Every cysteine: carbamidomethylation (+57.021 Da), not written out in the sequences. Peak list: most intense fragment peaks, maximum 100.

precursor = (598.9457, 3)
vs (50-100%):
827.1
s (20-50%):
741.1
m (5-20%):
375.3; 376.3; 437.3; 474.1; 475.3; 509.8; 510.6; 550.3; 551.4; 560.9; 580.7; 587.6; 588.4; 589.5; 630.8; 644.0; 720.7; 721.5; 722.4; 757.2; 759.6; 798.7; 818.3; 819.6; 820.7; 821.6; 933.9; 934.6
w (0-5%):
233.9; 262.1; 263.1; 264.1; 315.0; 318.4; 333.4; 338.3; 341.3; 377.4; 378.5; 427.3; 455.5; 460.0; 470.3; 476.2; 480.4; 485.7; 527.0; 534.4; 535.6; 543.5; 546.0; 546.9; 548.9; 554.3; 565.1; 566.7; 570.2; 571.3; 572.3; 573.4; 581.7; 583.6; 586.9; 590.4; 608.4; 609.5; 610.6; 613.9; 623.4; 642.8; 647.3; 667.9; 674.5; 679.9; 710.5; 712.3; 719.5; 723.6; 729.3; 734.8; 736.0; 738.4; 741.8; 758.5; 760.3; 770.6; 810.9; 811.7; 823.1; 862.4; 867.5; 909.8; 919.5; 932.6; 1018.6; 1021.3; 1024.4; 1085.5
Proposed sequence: AAGDGYVHDAQCLVYR [firm]
Calculated monoisotopic mass: 1793.8155 Da
Backbone bonds with an ion: 8 of 15
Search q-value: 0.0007
Termini: one end was not made by the enzyme
Residues the ladder does not order: G3-D4, G5-Y6, V7-Q11, Y15-R16
What each peak is: y2 338.3 | y3 437.3 | y4 550.3 | y5 710.5 | y10++ 630.8 | y12++ 741.1 | y14++ 827.1 | y15++ 862.4 | y14-H2O++ or y14-NH3++ 818.3

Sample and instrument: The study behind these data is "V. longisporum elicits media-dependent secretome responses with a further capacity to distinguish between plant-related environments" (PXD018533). The sample was taken from Verticillium longisporum. The protein sample was treated with trypsin for digestion. Spectra from LTQ Orbitrap Velos, fragmentation method CID. Fragment masses are of low resolution, good to about 0.5 m/z.